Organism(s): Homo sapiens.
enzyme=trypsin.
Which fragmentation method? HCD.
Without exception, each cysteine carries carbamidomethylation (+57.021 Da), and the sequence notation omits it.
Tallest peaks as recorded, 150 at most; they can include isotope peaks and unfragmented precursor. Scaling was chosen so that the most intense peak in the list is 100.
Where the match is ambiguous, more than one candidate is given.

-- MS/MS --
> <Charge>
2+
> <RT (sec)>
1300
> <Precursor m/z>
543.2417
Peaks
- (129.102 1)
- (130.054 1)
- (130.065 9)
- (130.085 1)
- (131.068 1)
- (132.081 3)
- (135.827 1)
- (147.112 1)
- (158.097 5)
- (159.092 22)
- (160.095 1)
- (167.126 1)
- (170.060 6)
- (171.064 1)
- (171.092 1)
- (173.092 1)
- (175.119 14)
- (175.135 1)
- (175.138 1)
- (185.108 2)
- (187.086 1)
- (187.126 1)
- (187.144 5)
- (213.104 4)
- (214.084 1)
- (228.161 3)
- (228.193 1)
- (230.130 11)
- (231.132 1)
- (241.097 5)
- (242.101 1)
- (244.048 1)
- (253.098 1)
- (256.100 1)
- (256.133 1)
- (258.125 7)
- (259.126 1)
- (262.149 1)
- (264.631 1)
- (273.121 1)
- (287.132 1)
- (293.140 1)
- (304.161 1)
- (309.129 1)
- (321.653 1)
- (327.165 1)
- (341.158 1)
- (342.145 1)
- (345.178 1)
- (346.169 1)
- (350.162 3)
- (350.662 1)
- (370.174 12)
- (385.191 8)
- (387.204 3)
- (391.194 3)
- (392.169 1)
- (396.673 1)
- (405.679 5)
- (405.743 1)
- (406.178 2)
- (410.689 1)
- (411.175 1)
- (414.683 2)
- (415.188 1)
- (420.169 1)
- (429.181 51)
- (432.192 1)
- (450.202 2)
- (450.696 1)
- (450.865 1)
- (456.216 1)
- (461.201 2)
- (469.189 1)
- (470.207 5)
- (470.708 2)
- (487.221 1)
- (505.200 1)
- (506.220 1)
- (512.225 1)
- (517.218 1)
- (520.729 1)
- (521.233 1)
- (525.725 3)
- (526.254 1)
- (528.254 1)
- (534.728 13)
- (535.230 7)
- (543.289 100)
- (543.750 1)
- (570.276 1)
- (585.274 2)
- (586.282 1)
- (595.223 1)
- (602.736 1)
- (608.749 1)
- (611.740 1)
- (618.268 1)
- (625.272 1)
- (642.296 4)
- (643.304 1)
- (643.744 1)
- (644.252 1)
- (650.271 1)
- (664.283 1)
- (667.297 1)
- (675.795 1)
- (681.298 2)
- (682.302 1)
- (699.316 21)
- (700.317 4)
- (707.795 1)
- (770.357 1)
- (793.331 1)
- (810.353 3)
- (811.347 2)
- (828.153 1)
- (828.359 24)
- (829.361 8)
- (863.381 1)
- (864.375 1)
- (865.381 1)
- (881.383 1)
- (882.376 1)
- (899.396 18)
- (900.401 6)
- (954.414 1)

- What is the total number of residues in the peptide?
  Residues: 10.

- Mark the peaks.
  y2 +RE	304.161
y3 +S	391.194
y4 +H	528.254
y5 +G	585.274
y5^2+	293.140
y6 +G	642.296
y6^2+	321.653
y7 +G	699.316
y7^2+	350.162
y8 +E	828.359
y8^2+	414.683
y9 +A	899.396
y9^2+	450.202
b2 +WA	258.125
y2-17	287.132
y6-17	625.272
y7-18^2+	341.158
y8-18	810.353
y8-18^2+	405.679
y9-18	881.383
y9-17	882.376
b9-17^2+	461.201
a2	230.130
parent-17^2+	534.728
int GGGH	309.129
W immonium	159.092
W immonium isotope	160.095
a2 isotope	231.132
b2 isotope	259.126
y7^2+ isotope	350.662
y8-18^2+ isotope	406.178
y8^2+ isotope	415.188
parent-17^2+ isotope	535.230
y5 isotope	586.282
y6 isotope	643.304
y7 isotope	700.317
y8 isotope	829.361
y9 isotope	900.401

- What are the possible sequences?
  WAEGGGHSRE
P(correct): 99%

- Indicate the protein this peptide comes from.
  Secretogranin-1 (CHGB, P05060), residues 123 to 132.

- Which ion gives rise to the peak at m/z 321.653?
  The peak at m/z 321.653 is the ion y6^2+, which here means the last 6 residues (GGHSRE), charge 2+.